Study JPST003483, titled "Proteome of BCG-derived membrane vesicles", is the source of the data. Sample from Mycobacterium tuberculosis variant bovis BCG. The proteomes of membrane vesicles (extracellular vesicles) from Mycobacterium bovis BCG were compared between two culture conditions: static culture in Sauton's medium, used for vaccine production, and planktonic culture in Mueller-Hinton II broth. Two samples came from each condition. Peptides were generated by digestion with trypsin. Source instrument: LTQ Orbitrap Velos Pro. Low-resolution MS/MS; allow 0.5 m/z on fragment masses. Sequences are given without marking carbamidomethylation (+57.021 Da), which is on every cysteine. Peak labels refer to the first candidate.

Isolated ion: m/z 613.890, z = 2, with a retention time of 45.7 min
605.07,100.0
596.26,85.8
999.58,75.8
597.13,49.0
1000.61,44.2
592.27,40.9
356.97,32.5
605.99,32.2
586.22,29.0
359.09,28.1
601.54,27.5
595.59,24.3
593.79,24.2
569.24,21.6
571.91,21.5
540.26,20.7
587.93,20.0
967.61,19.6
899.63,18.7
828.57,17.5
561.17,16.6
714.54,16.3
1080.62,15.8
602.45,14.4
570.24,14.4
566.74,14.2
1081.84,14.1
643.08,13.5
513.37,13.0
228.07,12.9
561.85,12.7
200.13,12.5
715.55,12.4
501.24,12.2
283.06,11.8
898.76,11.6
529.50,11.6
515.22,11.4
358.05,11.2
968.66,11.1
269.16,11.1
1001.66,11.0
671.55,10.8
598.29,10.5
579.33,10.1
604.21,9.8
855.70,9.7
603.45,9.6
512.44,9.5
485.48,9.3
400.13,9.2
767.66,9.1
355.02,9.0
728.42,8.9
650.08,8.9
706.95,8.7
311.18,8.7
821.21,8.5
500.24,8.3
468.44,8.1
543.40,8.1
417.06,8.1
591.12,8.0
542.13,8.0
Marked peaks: 605.07 -> precursor-H2O²⁺ | 999.58 -> y9 | 1000.61 -> y9 isotope | 601.54 -> y5 | 967.61 -> b9 | 714.54 -> y6 | 1080.62 -> b10 | 602.45 -> y5 isotope | 513.37 -> b5 | 228.07 -> b2 | 200.13 -> a2 | 898.76 -> y8 | 968.66 -> b9 isotope | 400.13 -> b4 | 311.18 -> b3-H2O | 468.44 -> y4-H2O
Shortlist:
  NITALLDLLIK | confident
Monoisotopic mass: 1225.7646 Da | Explained intensity: 33% | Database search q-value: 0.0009 | Observed mass: 1225.765 Da | Residues the ladder does not order: N1-I2, D7-L9